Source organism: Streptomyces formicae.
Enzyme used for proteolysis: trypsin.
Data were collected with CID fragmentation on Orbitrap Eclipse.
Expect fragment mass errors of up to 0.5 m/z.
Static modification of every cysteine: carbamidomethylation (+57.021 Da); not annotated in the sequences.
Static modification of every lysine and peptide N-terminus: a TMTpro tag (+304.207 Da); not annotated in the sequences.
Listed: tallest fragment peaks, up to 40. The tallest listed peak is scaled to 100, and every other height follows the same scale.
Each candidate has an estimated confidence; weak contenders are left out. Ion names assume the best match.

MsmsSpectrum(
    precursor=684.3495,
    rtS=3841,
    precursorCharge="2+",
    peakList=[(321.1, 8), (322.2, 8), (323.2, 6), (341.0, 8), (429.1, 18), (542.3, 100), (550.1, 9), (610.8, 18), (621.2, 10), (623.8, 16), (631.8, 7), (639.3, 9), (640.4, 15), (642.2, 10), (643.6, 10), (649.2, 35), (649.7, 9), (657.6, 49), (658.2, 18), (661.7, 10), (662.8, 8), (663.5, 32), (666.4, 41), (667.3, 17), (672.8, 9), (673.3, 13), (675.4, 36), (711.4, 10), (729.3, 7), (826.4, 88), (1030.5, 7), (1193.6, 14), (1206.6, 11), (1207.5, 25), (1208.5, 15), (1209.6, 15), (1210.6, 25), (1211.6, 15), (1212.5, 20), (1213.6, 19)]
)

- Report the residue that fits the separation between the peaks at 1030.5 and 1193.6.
  Gap: 163.1 | Match: tyrosine (Y) | Residue mass: 163.1

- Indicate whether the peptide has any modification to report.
  No, nothing to report.

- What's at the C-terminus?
  R (arginine).

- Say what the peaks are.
  y2-NH3 = 321.1, y4 = 542.3, y5-H2O = 639.3, b3 = 640.4, parent-H2O²⁺ = 675.4, b4 or y6-NH3 = 711.4, b5 = 826.4, b7 = 1030.5, b8 = 1193.6

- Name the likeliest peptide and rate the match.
  #1 SFTADGFYR [0.99]